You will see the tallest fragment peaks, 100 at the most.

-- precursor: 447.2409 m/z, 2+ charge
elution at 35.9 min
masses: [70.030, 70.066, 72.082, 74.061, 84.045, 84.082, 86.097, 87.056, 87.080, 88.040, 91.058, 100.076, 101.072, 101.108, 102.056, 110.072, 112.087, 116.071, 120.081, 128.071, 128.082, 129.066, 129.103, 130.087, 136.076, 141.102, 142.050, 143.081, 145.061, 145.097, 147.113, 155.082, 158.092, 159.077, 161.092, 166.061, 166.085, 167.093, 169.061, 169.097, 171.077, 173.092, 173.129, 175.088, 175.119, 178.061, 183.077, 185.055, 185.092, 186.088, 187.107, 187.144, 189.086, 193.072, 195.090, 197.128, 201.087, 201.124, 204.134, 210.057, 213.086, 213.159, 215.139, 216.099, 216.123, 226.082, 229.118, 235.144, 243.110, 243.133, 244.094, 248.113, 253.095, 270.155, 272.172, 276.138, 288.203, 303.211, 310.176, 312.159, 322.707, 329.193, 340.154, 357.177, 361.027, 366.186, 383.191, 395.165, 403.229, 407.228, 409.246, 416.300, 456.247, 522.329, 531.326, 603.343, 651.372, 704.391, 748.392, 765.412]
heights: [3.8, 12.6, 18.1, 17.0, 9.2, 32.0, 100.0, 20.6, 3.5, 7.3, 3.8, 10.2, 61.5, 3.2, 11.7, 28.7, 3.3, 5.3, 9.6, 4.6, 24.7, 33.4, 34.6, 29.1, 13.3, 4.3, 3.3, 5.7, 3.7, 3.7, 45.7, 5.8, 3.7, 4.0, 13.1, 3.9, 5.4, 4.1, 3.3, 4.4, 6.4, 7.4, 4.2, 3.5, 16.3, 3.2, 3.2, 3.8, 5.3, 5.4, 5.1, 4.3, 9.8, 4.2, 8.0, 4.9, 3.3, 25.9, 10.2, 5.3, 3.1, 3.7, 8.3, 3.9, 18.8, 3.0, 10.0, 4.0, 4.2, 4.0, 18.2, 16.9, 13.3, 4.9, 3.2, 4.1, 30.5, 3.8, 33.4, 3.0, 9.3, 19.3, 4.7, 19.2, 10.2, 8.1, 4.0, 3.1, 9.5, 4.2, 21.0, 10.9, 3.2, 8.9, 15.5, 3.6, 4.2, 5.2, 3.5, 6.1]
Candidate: GANEIVYK
ID confidence: 0.99
Modifications: none
Share of listed intensity explained: 46%
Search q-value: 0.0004
Taxon: Caenorhabditis elegans
Observed mass: 892.467 Da
Peak labels:
72.082  Imm-V
84.045  Imm-E-H2O
84.082  Imm-K-NH3
86.097  Imm-L/I
87.056  Imm-N
101.072  a2
101.108  Imm-K
102.056  Imm-E
129.066  b2
129.103  y1-H2O
130.087  y1-NH3
136.076  Imm-Y
147.113  y1
226.082  b3-NH3
243.110  b3
310.176  y2
357.177  internal NEI
409.246  y3
456.247  internal NEIV
522.329  y4
651.372  y5
748.392  y6-NH3
765.412  y6

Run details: Species in the dataset: Caenorhabditis elegans and Homo sapiens. The peptides come from proteins digested with trypsin. The fragmentation method was HCD, and the measurements were made on Q Exactive HF.